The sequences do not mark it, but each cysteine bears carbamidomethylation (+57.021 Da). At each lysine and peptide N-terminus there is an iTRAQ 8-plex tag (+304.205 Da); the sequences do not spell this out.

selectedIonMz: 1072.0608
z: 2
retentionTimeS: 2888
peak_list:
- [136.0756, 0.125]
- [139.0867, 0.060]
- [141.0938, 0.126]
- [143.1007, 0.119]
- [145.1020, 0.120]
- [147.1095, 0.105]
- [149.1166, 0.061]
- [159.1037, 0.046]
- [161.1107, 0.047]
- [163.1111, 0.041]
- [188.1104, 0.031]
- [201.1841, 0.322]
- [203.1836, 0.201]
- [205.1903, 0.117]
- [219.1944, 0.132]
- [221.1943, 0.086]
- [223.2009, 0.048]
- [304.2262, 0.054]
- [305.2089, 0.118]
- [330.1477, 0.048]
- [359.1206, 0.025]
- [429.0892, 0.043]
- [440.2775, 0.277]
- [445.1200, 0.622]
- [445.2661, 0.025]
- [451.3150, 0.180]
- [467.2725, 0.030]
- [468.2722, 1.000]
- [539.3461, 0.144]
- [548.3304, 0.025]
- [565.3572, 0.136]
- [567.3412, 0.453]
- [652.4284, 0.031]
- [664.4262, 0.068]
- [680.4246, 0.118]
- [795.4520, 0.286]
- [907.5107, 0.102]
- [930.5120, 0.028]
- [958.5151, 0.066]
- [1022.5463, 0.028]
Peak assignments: 136.08 -> imm(Y), 305.21 -> tag ion, 359.12 -> int. DGGE, 440.28 -> a1, 451.32 -> y1, 468.27 -> b1, 539.35 -> a2, 548.33 -> y2-17, 565.36 -> y2, 567.34 -> b2, 652.43 -> a3, 664.43 -> y3, 680.42 -> b3, 795.45 -> b4, 907.51 -> y6, 930.51 -> a5, 958.52 -> b5, 1022.55 -> y7
Sequences that fit:
1. YVIDYYDGGEVNK (prob. 0.99)
Mods: only the fixed ones | Formula: C84[13C]14H147N21[15N]2O30 | Monoisotopic mass: 2142.1095 Da | Explained intensity: 56% | Bond coverage: 10 of 12 | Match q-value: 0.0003 | Observed mass: 2142.107 Da | Residues whose order the peaks leave open: G8-E10

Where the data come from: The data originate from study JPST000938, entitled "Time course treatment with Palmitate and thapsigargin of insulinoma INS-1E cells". The sample material stems from Rattus rattus. Rat INS-1E insulinoma cells were treated with palmitate or thapsigargin over a time course (0, 4, 16, 24 h) in biological duplicate, each set labelled with iTRAQ 8-plex. The study maps the beta-cell proteome response to lipotoxicity and ER stress. Conditions of this sample: material: INS-1E insulinoma cells; strain: INS-1E. Protein digestion was performed with trypsin. How were the spectra acquired? On LTQ Orbitrap Velos, using HCD.